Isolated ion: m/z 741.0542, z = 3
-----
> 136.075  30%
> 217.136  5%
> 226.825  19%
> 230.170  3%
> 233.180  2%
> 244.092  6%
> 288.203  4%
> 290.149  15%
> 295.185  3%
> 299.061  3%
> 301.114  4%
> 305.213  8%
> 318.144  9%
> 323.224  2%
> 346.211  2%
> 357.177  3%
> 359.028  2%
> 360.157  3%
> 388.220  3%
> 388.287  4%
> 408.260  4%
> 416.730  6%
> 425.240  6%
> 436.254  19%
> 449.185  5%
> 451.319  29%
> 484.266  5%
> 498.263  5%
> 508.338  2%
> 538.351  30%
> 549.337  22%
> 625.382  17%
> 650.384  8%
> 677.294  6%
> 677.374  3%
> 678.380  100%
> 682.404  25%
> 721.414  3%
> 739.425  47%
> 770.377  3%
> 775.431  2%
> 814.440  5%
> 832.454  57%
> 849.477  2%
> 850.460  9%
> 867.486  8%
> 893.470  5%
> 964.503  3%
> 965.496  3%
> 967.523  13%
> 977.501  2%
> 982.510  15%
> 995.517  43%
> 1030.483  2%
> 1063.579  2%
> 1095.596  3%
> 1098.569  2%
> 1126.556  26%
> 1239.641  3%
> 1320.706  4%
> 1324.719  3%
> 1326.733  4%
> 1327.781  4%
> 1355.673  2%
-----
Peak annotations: y1 451.32; y2 538.35; y3 625.38; y4 682.40; y5 739.43; y6 867.49; y7 982.51; y8 1095.60; b1 436.25; b2 549.34; b3 678.38; b4 775.43; b5 832.45; b6 995.52; b7 1126.56; b8 1239.64; y5-H2O 721.41; y6-H2O 849.48; y6-NH3 850.46; y6-H2O 2+ 425.24; y7-H2O 964.50; b5-H2O 814.44; b6-H2O 977.50; a1 408.26; a3 650.38; a6 967.52; a7 1098.57; internal DQ 244.09; internal DQG 301.11; internal PGY 318.14; internal IDQ 357.18; internal MID 360.16; internal PGYM 449.19; internal PGYMID 677.29; immonium Y 136.08; cleaved tag 305.21
ID: [TMTpro]-MLEPGYMIDQGGSSK[TMTpro]
P(correct): 99%
Elemental formula: C84[13C]14H159N19[15N]4O30S2
Precursor mass error: -0.4 ppm
Intensity explained: 83%
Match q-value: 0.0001
Protein: Acriflavin resistance protein (acrD, Q6MP63)
Location: 844-858
Organism: Bdellovibrio bacteriovorus
Precursor neutral mass: 2220.141 Da

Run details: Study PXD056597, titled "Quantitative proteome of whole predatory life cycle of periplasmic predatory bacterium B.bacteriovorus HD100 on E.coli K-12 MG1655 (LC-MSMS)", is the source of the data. Taxon: Bdellovibrio bacteriovorus HD100. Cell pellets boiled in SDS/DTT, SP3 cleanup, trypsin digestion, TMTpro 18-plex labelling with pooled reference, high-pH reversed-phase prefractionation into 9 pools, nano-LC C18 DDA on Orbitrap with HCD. Recorded for this sample: strain: HD100 and K-12 MG1655; material: cell pellet; genotype: wild type; medium: Ca/HEPES buffer. The digest was prepared with trypsin. Tandem mass spectra were obtained on Orbitrap Fusion Lumos.